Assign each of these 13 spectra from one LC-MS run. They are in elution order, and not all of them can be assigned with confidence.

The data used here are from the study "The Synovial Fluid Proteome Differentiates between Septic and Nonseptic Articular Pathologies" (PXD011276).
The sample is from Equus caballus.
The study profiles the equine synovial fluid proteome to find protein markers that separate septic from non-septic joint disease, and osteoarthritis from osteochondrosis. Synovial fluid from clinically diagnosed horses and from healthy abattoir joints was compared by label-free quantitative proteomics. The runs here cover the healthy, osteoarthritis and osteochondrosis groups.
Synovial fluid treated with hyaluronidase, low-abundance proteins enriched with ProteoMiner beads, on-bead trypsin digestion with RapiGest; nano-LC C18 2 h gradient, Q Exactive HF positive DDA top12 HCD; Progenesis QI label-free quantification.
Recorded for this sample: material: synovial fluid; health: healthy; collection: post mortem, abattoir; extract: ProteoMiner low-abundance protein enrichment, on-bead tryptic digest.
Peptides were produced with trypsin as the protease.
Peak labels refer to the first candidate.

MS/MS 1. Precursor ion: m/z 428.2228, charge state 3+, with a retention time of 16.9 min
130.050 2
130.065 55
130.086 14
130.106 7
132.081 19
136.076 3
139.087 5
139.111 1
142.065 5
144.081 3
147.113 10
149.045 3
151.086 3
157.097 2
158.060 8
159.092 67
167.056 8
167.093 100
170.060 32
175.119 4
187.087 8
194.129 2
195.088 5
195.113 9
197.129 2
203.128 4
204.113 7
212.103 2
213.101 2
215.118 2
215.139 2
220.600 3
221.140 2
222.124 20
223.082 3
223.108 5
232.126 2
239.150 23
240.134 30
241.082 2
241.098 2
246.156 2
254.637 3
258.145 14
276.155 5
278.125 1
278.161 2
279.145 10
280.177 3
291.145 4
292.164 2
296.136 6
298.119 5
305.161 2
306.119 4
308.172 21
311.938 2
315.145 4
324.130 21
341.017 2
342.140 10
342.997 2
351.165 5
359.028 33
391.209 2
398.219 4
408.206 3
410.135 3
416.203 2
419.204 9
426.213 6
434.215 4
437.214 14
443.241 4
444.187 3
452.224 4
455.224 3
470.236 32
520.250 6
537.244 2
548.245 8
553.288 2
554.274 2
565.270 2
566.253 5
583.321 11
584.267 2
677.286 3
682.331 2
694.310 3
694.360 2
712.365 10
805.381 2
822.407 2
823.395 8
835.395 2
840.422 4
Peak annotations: 147.11 is y1 | 276.16 is y2 | 470.24 is y3 | 583.32 is y4 | 292.16 is y4++ | 712.37 is y5 | 840.42 is y6 | 443.24 is b3 | 222.12 is b3++ | 130.09 is y1-NH3 | 258.15 is y2-H2O | 452.22 is y3-H2O | 822.41 is y6-H2O | 823.40 is y6-NH3 | 239.15 is b2-H2O | 240.13 is b2-NH3 | 426.21 is b3-NH3 | 553.29 is b4-H2O | 554.27 is b4-NH3 | 682.33 is b5-H2O | 419.20 is ELH(+57.02)-H2O internal | 437.21 is ELH(+57.02) internal | 444.19 is WQE internal | 565.27 is QELH(+57.02) internal | 566.25 is ELH(+57.02)E internal | 159.09 is imm(W)
Suggested sequence: QKWQELH(+57.02)EK
Conf.: favoured, 75%
Could also be: something unlisted - outside chance, 25%

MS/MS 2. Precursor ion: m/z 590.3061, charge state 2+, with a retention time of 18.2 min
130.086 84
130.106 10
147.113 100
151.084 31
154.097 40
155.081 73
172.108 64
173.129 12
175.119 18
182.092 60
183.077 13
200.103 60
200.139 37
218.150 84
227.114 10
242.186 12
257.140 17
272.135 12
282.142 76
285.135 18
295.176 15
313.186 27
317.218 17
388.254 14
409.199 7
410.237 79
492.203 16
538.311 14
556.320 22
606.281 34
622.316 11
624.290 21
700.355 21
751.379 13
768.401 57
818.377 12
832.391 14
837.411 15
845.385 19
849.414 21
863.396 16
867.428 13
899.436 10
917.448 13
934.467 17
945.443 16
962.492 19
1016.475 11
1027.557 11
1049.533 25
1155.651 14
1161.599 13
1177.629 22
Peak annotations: 147.11 is y1 | 218.15 is y2 | 317.22 is y3 | 388.25 is y4 | 624.29 is y6 | 867.43 is y8 | 200.10 is b2 | 313.19 is b3 | 556.32 is b5 | 863.40 is b8 | 130.09 is y1-NH3 | 200.14 is y2-H2O | 606.28 is y6-H2O | 849.41 is y8-H2O | 962.49 is y9-H2O | 182.09 is b2-H2O | 183.08 is b2-NH3 | 295.18 is b3-H2O | 538.31 is b5-H2O | 845.39 is b8-H2O | 945.44 is b9-NH3 | 1016.48 is b10-NH3 | 172.11 is a2
Suggested sequence: QAISRPDAVAK and an aluminium ion in place of three protons (+23.958 Da), position not fixed by the fragments
Conf.: probable, 90%
Could also be: none
Protein match: Ig mu chain C region (IGHM, A0A3Q2H908)

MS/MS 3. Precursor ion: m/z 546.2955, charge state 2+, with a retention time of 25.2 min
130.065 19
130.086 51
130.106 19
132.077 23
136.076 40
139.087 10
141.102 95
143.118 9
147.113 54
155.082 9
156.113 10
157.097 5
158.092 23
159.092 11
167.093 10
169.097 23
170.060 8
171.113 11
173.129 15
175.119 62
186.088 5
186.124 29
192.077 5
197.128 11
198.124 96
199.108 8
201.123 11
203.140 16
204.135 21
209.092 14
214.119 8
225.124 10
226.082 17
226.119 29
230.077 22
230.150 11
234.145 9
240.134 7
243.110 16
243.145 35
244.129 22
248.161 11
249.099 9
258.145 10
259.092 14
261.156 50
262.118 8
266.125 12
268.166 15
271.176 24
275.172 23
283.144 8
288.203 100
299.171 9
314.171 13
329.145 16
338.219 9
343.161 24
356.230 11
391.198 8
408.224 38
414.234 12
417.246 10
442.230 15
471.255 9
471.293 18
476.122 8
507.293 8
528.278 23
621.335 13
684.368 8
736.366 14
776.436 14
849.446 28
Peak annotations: 147.11 is y1 | 261.16 is y2 | 408.22 is y3 | 507.29 is y4 | 621.34 is y5 | 736.37 is y6 | 849.45 is y7 | 243.15 is b2 | 356.23 is b3 | 471.26 is b4 | 684.37 is b6 | 130.09 is y1-NH3 | 244.13 is y2-NH3 | 391.20 is y3-NH3 | 226.12 is b2-NH3 | 338.22 is b3-H2O | 329.15 is DNV internal | 343.16 is LDN internal | 442.23 is LDNV internal
Suggested sequence: (+57.02)-GKLDNVFNK
Conf.: favoured, 65%
Could also be: GK(+57.02)LDNVFNK - outside chance, 5%; something unlisted - outside chance, 30%
The fragments leave the site open.

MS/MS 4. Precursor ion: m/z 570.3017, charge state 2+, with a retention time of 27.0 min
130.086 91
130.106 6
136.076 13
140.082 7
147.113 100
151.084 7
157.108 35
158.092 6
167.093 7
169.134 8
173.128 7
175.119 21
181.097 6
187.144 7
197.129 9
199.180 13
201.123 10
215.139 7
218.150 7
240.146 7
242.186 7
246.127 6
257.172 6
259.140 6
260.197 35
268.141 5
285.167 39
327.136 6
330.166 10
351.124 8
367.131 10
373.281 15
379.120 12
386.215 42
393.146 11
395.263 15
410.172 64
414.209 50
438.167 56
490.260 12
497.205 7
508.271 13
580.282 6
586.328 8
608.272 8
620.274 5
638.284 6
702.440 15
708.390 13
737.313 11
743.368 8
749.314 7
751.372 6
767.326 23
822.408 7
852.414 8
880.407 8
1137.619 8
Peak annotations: 147.11 is y1 | 260.20 is y2 | 373.28 is y3 | 702.44 is y6 | 285.17 is b2 | 438.17 is b3 | 638.28 is b5 | 767.33 is b6 | 880.41 is b7 | 130.09 is y1-NH3 | 242.19 is y2-H2O | 268.14 is b2-NH3 | 620.27 is b5-H2O | 749.31 is b6-H2O | 257.17 is a2 | 410.17 is a3 | 852.41 is a7 | 173.13 is SL-CO internal | 201.12 is SL internal | 330.17 is SLE internal
Suggested sequence: RQESLELIK with an aluminium ion in place of three protons (+23.958 Da) (unlocalised)
Conf.: probable, 90%
Could also be: none
Protein match: Complement C3 (C3, A0A9L0RG95)

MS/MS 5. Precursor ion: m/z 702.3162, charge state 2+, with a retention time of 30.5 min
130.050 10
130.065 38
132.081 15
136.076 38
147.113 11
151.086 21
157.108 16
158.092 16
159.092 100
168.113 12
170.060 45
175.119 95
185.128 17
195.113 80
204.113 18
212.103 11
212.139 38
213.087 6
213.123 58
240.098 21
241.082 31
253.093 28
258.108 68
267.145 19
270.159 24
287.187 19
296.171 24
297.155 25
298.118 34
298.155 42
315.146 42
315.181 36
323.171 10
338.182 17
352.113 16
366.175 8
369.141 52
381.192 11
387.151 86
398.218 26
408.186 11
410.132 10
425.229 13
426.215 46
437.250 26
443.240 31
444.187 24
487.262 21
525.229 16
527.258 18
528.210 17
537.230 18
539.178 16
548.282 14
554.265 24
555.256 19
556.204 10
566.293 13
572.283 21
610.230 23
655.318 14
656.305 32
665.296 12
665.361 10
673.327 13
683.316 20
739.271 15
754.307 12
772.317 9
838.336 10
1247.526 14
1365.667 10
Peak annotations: 175.12 is y1 | 338.18 is y2 | 437.25 is y3 | 566.29 is y4 | 665.36 is y5 | 315.18 is b2 | 443.24 is b3 | 610.23 is b4 | 739.27 is b5 | 838.34 is b6 | 157.11 is y1-H2O | 158.09 is y1-NH3 | 548.28 is y4-H2O | 298.16 is b2-NH3 | 425.23 is b3-H2O | 426.22 is b3-NH3 | 287.19 is a2 | 136.08 is imm(Y) | 159.09 is imm(W)
Suggested sequence: KWQEEVEVYR and a calcium ion in place of two protons (+37.947 Da), position not fixed by the fragments
Conf.: favoured, 75%
Could also be: WKQEEVEVYR, carrying a calcium ion in place of two protons (+37.947 Da) at an undetermined site - outside chance, 15%
Two adjacent residues could be the other way round.

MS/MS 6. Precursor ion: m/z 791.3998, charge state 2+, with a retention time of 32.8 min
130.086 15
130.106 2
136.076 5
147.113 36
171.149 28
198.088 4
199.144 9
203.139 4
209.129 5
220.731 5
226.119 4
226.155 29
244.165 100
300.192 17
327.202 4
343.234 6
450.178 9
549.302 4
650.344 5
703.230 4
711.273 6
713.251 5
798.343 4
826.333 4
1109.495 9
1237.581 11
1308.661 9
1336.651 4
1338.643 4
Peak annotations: 147.11 is y1 | 244.17 is y2 | 343.23 is y3 | 199.14 is b2 | 327.20 is b3 | 713.25 is b6 | 826.33 is b7 | 130.09 is y1-NH3 | 226.16 is y2-H2O | 1237.58 is y11-H2O | 171.15 is a2 | 798.34 is a7
Suggested sequence: VVQC(+57.02)SDLGLDKVPK with an aluminium ion in place of three protons (+23.958 Da) (unlocalised)
Conf.: probable, 90%
Could also be: none
Protein match: Decorin (DCN, O46542)

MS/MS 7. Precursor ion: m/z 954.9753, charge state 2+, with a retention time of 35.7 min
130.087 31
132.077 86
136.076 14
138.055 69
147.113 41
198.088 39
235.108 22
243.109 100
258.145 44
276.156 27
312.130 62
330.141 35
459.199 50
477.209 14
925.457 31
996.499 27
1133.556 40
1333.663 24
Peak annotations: 147.11 is y1 | 276.16 is y2 | 925.46 is y9 | 996.50 is y10 | 1133.56 is y11 | 1333.66 is y13 | 243.11 is b2 | 330.14 is b3 | 477.21 is b4 | 130.09 is y1-NH3 | 258.15 is y2-H2O | 312.13 is b3-H2O | 459.20 is b4-H2O | 235.11 is SF internal
Suggested sequence: (+57.02)-GQSFVTVHASFGGTTVEK
Conf.: favoured, 75%
Could also be: something unlisted - outside chance, 25%

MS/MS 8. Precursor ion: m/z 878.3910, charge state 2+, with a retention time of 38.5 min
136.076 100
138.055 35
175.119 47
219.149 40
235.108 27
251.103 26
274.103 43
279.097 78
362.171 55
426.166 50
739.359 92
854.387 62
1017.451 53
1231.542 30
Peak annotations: 175.12 is y1 | 739.36 is y7 | 854.39 is y8 | 1017.45 is y9 | 1231.54 is y11 | 279.10 is b2 | 426.17 is b3 | 251.10 is a2 | 362.17 is DFV internal | 136.08 is imm(Y)
Suggested sequence: YDFVDVYN(+0.98)GHANGQR
Conf.: secure, 98%
Could also be: none
Modifications: deamidation on N8
Intensity explained: 80%
Cleavages seen: 7 of 14
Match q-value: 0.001
Protein match: Procollagen C-endopeptidase enhancer 2 (PCOLCE2, A0A9L0S491)

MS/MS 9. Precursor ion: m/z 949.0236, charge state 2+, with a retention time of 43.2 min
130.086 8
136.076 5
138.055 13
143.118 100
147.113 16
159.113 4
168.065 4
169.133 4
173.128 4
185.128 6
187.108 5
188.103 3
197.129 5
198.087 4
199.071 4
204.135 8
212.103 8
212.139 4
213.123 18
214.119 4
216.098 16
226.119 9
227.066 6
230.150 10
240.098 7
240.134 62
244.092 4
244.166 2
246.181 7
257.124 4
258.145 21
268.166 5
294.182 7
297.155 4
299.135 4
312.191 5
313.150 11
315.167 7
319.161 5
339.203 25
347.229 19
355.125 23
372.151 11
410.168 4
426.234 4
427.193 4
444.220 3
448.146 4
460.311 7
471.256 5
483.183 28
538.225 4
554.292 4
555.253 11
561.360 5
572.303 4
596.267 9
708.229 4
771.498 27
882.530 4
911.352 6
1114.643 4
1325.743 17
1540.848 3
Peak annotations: 147.11 is y1 | 246.18 is y2 | 347.23 is y3 | 460.31 is y4 | 561.36 is y5 | 771.50 is y7 | 1114.64 is y10 | 1325.74 is y12 | 258.15 is b2 | 471.26 is b4 | 572.30 is b5 | 130.09 is y1-NH3 | 882.53 is y8-NH3 | 240.13 is b2-H2O | 339.20 is b3-H2O | 554.29 is b5-H2O | 143.12 is a1 | 230.15 is a2 | 159.11 is SV-CO internal | 187.11 is SV internal | 188.10 is NT-CO internal | 198.09 is NT-H2O internal | 212.10 is PN internal | 214.12 is VN internal | 216.10 is NT internal | 226.12 is QP internal | 257.12 is QQ internal | 294.18 is PLT-H2O internal | 297.16 is VNT-H2O internal | 299.14 is PNS internal | 312.19 is PLT internal | 313.15 is NTP internal | 315.17 is VNT internal | 427.19 is NTPN internal | 555.25 is PNSQQ internal
Suggested sequence: (+57.02)-LSVNTPNSQQPLTITVK
Conf.: favoured, 75%
Could also be: something unlisted - outside chance, 25%

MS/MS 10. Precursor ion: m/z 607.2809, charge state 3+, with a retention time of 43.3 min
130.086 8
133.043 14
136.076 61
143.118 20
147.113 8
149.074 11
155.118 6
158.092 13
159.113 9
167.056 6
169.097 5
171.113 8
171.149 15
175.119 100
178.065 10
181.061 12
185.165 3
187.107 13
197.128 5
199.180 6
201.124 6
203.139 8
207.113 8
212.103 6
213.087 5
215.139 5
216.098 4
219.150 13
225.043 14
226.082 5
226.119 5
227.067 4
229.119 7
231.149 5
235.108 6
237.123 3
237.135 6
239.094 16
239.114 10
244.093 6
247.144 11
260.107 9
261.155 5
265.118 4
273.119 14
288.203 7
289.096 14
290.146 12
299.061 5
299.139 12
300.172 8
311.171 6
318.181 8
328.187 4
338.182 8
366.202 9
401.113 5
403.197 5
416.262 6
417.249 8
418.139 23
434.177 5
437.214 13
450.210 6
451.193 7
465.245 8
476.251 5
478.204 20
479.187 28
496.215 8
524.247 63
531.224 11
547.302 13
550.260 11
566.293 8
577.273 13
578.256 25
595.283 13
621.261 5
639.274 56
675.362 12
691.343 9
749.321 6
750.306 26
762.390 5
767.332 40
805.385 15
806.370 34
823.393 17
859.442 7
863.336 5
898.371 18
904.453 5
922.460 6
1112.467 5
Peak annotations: 175.12 is y1 | 290.15 is y2 | 437.21 is y3 | 524.25 is y4 | 639.27 is y5 | 767.33 is y6 | 898.37 is y7 | 1112.47 is y9 | 496.22 is b4 | 595.28 is b5 | 823.39 is b7 | 922.46 is b8 | 158.09 is y1-NH3 | 273.12 is y2-NH3 | 621.26 is y5-H2O | 749.32 is y6-H2O | 750.31 is y6-NH3 | 478.20 is b4-H2O | 479.19 is b4-NH3 | 577.27 is b5-H2O | 578.26 is b5-NH3 | 691.34 is b6-NH3 | 805.39 is b7-H2O | 806.37 is b7-NH3 | 403.20 is b7-H2O++ | 904.45 is b8-H2O | 201.12 is LD-CO internal | 207.11 is SF-CO internal | 216.10 is QD-CO internal | 229.12 is LD internal | 235.11 is SF internal | 237.14 is HV internal | 239.11 is TH internal | 244.09 is QD internal | 260.11 is MQ internal | 328.19 is VLD internal | 338.18 is THV internal | 465.25 is HVLD internal
Suggested sequence: QQ(+0.98)THVLDVMQDSFDR
Conf.: probable, 85%
Could also be: something unlisted - outside chance, 15%
Modifications: deamidation on Q2
Intensity explained: 55%
Cleavages seen: 11 of 14
Protein match: Clusterin (CLU, Q29482)

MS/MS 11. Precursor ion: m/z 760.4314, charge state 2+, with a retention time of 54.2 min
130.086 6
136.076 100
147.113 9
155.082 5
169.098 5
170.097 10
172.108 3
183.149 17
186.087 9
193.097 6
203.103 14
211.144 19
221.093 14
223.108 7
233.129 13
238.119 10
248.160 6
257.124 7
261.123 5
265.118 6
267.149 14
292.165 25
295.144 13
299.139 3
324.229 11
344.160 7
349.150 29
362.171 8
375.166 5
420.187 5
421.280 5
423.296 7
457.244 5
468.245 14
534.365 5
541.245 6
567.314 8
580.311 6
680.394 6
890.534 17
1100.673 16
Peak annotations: 147.11 is y1 | 248.16 is y2 | 468.25 is y4 | 567.31 is y5 | 680.39 is y6 | 890.53 is y8 | 1100.67 is y10 | 221.09 is b2 | 349.15 is b3 | 420.19 is b4 | 130.09 is y1-NH3 | 193.10 is a2 | 169.10 is AP internal | 183.15 is PL-CO internal | 186.09 is GQ internal | 211.14 is PL internal | 257.12 is GQA internal | 265.12 is YT internal | 324.23 is LPL internal | 421.28 is PLPL internal | 423.30 is PLLV internal | 534.37 is PLPLL internal | 136.08 is imm(Y)
Suggested sequence: YGQAPLPLLVGYTK
Conf.: secure, 99%
Could also be: none
Modifications: none
Intensity explained: 68%
Cleavages seen: 9 of 13
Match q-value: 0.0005
Protein match: Vitamin D-binding protein (GC, F6T0P6)
Specificity: one end was not made by the enzyme

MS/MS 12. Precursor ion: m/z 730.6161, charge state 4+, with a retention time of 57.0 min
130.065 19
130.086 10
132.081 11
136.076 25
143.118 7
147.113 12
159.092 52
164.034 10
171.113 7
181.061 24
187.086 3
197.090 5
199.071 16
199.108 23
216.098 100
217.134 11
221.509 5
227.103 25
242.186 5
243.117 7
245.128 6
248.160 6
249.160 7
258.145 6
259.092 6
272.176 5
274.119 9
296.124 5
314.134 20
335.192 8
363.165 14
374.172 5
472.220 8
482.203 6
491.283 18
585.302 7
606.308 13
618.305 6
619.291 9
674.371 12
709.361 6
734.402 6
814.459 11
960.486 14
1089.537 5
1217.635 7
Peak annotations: 147.11 is y1 | 248.16 is y2 | 335.19 is y3 | 491.28 is y5 | 606.31 is y6 | 734.40 is y7 | 1089.54 is y10 | 1217.64 is y11 | 216.10 is b2 | 363.17 is b3 | 130.09 is y1-NH3 | 159.09 is y3-H2O++ | 199.07 is b2-NH3 | 143.12 is GI-CO internal | 171.11 is GI internal | 199.11 is PE-CO internal | 217.13 is FP-CO internal | 227.10 is PE internal | 242.19 is LK internal | 245.13 is FP internal | 258.15 is KE internal | 259.09 is EE internal | 274.12 is SW internal | 296.12 is PES-H2O internal | 314.13 is PES internal | 374.17 is FPE internal
Suggested sequence: SQFPESWLWGIEELKEPEKN(+0.98)GVSTK
Conf.: probable, 90%
Could also be: none
Modifications: deamidation on N20
Intensity explained: 67%
Cleavages seen: 10 of 24
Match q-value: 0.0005
Protein match: Complement C3 (C3, F7BTW7)

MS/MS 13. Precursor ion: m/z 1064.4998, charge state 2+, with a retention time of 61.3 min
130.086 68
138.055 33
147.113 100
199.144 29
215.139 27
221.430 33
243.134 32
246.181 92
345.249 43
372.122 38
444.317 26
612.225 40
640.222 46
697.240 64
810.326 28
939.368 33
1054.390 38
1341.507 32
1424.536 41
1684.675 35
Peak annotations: 147.11 is y1 | 246.18 is y2 | 345.25 is y3 | 444.32 is y4 | 372.12 is b3 | 640.22 is b5 | 697.24 is b6 | 810.33 is b7 | 939.37 is b8 | 1054.39 is b9 | 1341.51 is b12 | 1684.68 is b15 | 130.09 is y1-NH3 | 1424.54 is b13-H2O | 612.23 is a5 | 199.14 is VV internal | 215.14 is TL internal | 243.13 is IE internal
Suggested sequence: C(+39.99)EVMHGIEDSEATLEVVVK
Conf.: favoured, 70%
Could also be: something unlisted - outside chance, 30%